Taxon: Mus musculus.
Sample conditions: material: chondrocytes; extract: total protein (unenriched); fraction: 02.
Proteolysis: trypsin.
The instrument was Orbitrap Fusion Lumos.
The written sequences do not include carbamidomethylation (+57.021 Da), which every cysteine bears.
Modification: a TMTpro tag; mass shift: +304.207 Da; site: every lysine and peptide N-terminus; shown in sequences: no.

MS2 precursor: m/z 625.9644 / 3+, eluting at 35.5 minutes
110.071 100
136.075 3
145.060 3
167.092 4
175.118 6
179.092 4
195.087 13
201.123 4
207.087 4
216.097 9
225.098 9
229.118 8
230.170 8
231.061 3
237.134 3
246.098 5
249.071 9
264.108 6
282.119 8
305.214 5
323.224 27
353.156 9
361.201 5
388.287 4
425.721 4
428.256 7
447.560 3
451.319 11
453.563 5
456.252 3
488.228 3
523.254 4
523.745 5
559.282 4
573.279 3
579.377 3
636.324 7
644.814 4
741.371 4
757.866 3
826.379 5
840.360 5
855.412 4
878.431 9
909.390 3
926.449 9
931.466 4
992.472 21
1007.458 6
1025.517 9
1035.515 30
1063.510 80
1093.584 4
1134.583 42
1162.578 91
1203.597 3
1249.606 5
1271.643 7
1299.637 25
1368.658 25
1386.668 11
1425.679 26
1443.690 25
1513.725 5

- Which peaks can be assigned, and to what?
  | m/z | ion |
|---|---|
| 249.071 | y2 |
| 878.431 | b5 |
| 992.472 | b6 |
| 1063.510 | b7 |
| 1162.578 | b8 |
| 1299.637 | b9 |
| 1386.668 | b10 |
| 1443.690 | b11 |
| 757.866 | b12++ |
| 231.061 | y2-H2O |
| 488.228 | b6-NH3++ |
| 523.254 | b7-H2O++ |
| 523.745 | b7-NH3++ |
| 573.279 | b8-NH3++ |
| 1368.658 | b10-H2O |
| 1425.679 | b11-H2O |
| 1035.515 | a7 |
| 1134.583 | a8 |
| 1271.643 | a9 |
| 145.060 | int(GS) |
| 201.123 | int(LD-CO) |
| 207.087 | int(HS-H2O) |
| 216.097 | int(SGA) |
| 225.098 | int(HS) |
| 229.118 | int(LD) |
| 237.134 | int(VH) |
| 264.108 | int(HSG-H2O) |
| 282.119 | int(HSG) |
| 353.156 | int(HSGA) |
| 110.071 | imm(H) |
| 136.075 | imm(Y) |
| 305.214 | cleaved tag |

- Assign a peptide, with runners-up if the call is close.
  HGSYENAVHSGALDD
Match confidence: very high, 99%

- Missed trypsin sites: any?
  No, none.

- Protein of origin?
  T-complex protein 1 subunit alpha (Tcp1, P11983), residues 542 to 556.